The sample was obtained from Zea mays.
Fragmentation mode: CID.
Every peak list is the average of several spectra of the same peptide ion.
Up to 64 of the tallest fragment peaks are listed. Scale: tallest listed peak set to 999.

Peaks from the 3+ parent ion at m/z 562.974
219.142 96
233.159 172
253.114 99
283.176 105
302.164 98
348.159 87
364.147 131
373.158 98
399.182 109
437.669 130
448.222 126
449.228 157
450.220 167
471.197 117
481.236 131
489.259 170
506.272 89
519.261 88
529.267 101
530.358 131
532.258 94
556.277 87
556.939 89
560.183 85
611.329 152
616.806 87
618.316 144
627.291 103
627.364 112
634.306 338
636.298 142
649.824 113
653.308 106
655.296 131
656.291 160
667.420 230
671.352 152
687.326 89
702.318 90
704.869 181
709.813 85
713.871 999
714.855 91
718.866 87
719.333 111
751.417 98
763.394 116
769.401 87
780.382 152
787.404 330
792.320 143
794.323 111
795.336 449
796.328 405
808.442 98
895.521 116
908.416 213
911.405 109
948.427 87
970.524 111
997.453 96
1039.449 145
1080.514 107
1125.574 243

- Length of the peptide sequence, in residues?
  15 residues long.

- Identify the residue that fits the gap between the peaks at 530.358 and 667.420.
  Subtraction gives 137.062, which matches the residue mass of histidine (H) (137.059).

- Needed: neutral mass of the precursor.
  Using (m/z − 1.00728) × 3, the mass is 1685.900 Da.

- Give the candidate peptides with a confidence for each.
  LFSTIDDLDHAAKIK
Reliability: confident

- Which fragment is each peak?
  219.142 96 n/a
233.159 172 a2
253.114 99 n/a
283.176 105 n/a
302.164 98 int STI
348.159 87 n/a
364.147 131 n/a
373.158 98 n/a
399.182 109 n/a
437.669 130 n/a
448.222 126 n/a
449.228 157 b4
450.220 167 n/a
471.197 117 n/a
481.236 131 n/a
489.259 170 n/a
506.272 89 n/a
519.261 88 n/a
529.267 101 n/a
530.358 131 y5
532.258 94 n/a
556.277 87 n/a
556.939 89 n/a
560.183 85 n/a
611.329 152 n/a
616.806 87 n/a
618.316 144 n/a
627.291 103 n/a
627.364 112 n/a
634.306 338 n/a
636.298 142 n/a
649.824 113 n/a
653.308 106 n/a
655.296 131 n/a
656.291 160 n/a
667.420 230 y6
671.352 152 n/a
687.326 89 n/a
702.318 90 n/a
704.869 181 y13-H2O²⁺
709.813 85 n/a
713.871 999 y13²⁺
714.855 91 n/a
718.866 87 n/a
719.333 111 n/a
751.417 98 n/a
763.394 116 n/a
769.401 87 n/a
780.382 152 n/a
787.404 330 y14²⁺
792.320 143 n/a
794.323 111 n/a
795.336 449 n/a
796.328 405 n/a
808.442 98 n/a
895.521 116 y8
908.416 213 n/a
911.405 109 n/a
948.427 87 n/a
970.524 111 n/a
997.453 96 n/a
1039.449 145 n/a
1080.514 107 n/a
1125.574 243 y10

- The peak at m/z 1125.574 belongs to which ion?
  At m/z 1125.574 the ion is y10, which denotes the last 10 residues (DDLDHAAKIK), charge 1+.